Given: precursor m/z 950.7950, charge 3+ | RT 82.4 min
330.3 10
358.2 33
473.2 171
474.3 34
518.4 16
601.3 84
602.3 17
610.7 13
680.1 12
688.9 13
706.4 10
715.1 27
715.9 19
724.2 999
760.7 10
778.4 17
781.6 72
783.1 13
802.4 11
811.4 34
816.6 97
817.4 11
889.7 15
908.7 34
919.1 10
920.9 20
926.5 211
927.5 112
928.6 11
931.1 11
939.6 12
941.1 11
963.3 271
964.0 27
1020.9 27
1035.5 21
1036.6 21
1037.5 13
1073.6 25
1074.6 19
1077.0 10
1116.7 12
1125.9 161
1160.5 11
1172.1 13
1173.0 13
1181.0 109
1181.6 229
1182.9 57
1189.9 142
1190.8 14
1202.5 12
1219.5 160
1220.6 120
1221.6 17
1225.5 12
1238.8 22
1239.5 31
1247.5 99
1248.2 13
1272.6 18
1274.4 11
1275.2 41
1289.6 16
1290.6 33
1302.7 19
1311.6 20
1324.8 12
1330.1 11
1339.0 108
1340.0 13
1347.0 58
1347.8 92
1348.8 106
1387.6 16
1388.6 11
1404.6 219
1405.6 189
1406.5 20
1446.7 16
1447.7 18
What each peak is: 358.2: b1 | 473.2: b2 | 474.3: b2 13C | 601.3: b3 | 602.3: b3 13C | 715.1: y12-H2O^2 | 724.2: y12^2 | 781.6: y13^2 | 811.4: b5 | 816.6: b12^2 | 908.7: b14^2 | 926.5: b6 | 927.5: b6 13C | 963.3: y16^2 | 1020.9: y17^2 | 1035.5: y8 | 1073.6: b7 | 1074.6: b7 13C | 1125.9: y19^2 | 1181.0: y20-NH3^2 or y20-H2O^2 | 1189.9: y20^2 | 1219.5: y10 | 1220.6: y10 13C | 1247.5: y21^2 | 1339.0: b21^2 | 1404.6: b10 | 1405.6: b10 13C
Peptide matches:
- [TMT6plex]-QDQPIDFSEDARPSPC[Carbamidomethyl]YQLAQR | 0.99
Backbone bonds with an ion: 11 of 21 | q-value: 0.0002 | Protein: Large ribosomal subunit protein mL38 (MRPL38, Q96DV4) | Location: 275-296 | Species: Homo sapiens | Stretches of unproven order: P4-I5, S8-E9, A11-R12, P13-S14, P15-Q21

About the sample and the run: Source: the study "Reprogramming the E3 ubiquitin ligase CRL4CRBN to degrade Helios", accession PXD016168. The sample derives from Homo sapiens. Proteolysis: trypsin. Peptides were fragmented with CID and the spectra were recorded on Orbitrap Fusion Lumos. Fragments were measured at unit resolution, so match them within 0.5 m/z.